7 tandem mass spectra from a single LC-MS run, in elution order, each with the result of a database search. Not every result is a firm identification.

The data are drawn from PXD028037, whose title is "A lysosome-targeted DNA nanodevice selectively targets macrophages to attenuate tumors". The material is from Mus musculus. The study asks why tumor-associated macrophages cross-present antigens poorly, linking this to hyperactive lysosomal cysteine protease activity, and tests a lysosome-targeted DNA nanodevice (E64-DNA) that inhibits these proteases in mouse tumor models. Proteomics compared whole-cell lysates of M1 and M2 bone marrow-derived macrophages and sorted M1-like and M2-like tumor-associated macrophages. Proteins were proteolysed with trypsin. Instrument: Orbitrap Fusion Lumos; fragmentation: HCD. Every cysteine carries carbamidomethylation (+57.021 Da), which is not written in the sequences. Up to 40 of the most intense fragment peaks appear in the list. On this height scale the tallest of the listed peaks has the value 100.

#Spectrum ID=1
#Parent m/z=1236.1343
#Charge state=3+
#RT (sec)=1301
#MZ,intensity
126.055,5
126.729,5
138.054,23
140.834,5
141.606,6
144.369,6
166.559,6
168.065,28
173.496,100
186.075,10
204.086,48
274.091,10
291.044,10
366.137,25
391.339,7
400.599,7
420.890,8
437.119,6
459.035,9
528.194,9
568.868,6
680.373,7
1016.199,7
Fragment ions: -
Best candidate: no confident match

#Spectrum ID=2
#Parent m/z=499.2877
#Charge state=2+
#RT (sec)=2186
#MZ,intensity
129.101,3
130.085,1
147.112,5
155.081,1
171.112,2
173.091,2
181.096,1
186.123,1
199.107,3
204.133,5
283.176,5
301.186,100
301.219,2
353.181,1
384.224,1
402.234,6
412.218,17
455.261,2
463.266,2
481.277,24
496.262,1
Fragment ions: 147.112 y1, 204.133 y2, 301.186 y3, 402.234 y4, 129.101 y1-H2O, 130.085 y1-NH3, 186.123 y2-H2O, 283.176 y3-H2O, 384.224 y4-H2O, 155.081 int. PG, 171.112 int. TP-CO, 181.096 int. TP-H2O, 199.107 int. TP
Best candidate: EQPLKTPGK
Posterior probability: 80%

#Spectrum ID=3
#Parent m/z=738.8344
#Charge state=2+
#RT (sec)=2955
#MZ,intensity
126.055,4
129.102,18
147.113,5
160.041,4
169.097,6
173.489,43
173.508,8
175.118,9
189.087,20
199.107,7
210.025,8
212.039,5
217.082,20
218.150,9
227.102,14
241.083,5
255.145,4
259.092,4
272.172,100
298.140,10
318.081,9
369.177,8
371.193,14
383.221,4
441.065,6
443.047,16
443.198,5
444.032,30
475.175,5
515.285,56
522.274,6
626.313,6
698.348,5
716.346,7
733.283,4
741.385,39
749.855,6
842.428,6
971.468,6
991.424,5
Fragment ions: -
Best candidate: no reliable match

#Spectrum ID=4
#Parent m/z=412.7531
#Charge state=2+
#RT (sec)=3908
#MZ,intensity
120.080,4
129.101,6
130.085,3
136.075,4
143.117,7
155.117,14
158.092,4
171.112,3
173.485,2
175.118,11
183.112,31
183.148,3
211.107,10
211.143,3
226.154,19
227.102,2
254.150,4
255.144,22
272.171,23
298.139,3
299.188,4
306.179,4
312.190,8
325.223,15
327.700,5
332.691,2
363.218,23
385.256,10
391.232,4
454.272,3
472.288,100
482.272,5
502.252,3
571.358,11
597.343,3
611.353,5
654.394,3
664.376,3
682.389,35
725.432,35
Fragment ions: 175.118 y1, 272.171 y2, 385.256 y3, 158.092 y1-NH3, 255.144 y2-NH3, 183.112 b2-H2O, 254.150 b3-H2O
Best candidate: TVAPALPR
Posterior probability: 40%
Not ruled out: VTAPALPR 5%
Two adjacent residues could be the other way round.

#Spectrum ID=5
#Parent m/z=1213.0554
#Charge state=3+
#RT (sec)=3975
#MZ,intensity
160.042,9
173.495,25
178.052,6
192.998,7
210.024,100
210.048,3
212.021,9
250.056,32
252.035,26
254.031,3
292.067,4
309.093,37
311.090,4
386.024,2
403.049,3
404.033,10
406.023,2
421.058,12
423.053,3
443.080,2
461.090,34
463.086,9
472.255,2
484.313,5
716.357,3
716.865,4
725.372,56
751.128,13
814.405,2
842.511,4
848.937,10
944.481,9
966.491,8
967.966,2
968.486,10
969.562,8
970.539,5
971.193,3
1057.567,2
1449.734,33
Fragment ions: -
Best candidate: unidentified

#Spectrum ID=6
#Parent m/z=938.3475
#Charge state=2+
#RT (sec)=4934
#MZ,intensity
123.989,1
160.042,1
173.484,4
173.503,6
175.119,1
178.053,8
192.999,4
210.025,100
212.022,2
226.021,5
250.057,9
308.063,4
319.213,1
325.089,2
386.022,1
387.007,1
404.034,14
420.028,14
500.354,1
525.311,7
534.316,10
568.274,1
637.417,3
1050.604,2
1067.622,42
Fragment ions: -
Best candidate: no confident match

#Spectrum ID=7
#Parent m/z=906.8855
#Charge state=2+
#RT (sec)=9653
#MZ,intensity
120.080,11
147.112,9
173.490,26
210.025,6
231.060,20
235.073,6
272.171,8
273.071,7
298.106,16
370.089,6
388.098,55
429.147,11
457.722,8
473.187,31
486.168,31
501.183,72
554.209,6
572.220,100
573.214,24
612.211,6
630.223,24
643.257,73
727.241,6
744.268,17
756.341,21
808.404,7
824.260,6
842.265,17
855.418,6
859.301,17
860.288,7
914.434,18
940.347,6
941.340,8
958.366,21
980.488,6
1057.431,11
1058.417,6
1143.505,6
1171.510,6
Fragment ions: -
Best candidate: unassigned